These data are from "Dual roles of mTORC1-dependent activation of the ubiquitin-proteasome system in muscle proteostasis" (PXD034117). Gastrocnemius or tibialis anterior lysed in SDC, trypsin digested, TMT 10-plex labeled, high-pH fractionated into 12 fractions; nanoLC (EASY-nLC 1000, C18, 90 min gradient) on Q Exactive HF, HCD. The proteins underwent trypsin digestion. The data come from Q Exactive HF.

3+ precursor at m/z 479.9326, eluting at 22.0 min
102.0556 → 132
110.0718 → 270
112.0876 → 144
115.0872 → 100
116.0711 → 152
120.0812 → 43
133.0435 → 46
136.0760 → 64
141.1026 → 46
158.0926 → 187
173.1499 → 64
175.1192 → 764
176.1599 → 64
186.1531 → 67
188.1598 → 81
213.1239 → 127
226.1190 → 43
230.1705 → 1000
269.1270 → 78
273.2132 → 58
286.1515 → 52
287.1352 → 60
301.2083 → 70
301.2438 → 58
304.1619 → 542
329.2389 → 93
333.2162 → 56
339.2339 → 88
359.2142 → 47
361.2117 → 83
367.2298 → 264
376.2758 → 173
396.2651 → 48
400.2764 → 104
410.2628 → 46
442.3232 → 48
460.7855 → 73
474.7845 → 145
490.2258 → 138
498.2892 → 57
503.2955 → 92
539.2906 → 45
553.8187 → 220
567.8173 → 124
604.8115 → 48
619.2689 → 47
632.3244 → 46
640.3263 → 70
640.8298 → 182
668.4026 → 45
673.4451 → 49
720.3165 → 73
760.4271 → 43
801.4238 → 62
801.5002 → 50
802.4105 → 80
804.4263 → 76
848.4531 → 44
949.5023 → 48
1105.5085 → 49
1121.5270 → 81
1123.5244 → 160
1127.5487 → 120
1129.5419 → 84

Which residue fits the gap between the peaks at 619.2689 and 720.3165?
Difference 101.0476, in line with threonine (T) (residue mass 101.0477).

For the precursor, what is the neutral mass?
Taking the proton mass 1.00728 off the m/z and then multiplying by 3 gives 1436.776 Da.

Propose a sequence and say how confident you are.
[+229.1629]-MK[+229.1629]TEGEER
Confidence: 99%

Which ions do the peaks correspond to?
tag ion = 230.1705; y1 = 175.1192; y2 = 304.1619; y1-NH3 = 158.0926; b4^2 = 474.7845; Imm-R-NH3 = 112.0876; y4 = 490.2258; Imm-E = 102.0556; b6^2 = 567.8173; b5^2 = 503.2955; b1 = 361.2117; y6 = 720.3165; y2-NH3 = 287.1352; a1 = 333.2162; y2-H2O = 286.1515; b3-H2O = 801.5002; y5 = 619.2689; b3^2 = 410.2628; y7^2 = 539.2906

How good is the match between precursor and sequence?
A theoretical m/z of 479.9306 puts the error at +4.2 ppm.

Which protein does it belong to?
Inter-alpha-trypsin inhibitor heavy chain H1 (Itih1, Q61702), residues 576 to 583.